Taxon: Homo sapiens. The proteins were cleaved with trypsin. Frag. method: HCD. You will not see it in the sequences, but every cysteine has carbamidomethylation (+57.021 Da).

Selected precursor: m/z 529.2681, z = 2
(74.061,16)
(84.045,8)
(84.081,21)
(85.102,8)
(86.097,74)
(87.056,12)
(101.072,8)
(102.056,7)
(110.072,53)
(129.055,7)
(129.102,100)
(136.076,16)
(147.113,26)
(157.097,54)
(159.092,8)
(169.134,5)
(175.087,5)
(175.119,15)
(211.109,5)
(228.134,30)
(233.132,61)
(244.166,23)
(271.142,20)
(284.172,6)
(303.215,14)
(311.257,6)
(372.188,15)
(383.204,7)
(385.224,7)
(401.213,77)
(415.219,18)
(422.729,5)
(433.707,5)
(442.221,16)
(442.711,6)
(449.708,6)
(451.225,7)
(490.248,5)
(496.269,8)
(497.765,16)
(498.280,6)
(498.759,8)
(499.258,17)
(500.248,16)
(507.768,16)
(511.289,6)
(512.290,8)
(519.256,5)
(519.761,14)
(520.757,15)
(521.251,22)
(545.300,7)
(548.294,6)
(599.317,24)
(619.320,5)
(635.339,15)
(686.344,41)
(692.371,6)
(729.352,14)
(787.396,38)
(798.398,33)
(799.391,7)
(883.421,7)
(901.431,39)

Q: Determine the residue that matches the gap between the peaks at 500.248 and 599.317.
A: Gap of 99.069 observed, consistent with residue mass 99.068 for valine (V).

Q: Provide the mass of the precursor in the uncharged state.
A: Neutral mass = 2 × (m/z − 1.00728) = 1056.522 Da.

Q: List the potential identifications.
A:
1. [+43.0058]-LNTSVDTHK [99%]

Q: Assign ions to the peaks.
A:
imm. T: 74.061
imm. K-NH3: 84.081
imm. L/I: 86.097
imm. N: 87.056
imm. H: 110.072
a1+: 129.102
y1+: 147.113
b1+: 157.097
b2+: 271.142
y2+: 284.172
b3+: 372.188
y3+: 385.224
y8-H2O++: 442.221
y8-NH3++: 442.711
y8++: 451.225
y4+: 500.248
p-NH3++: 520.757
y5+: 599.317
y6+: 686.344
y7+: 787.396
y8-H2O+: 883.421
y8+: 901.431

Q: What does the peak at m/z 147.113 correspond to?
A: Ion: y1+. m/z: 147.113. Corresponds to the last residue (K), charge 1+.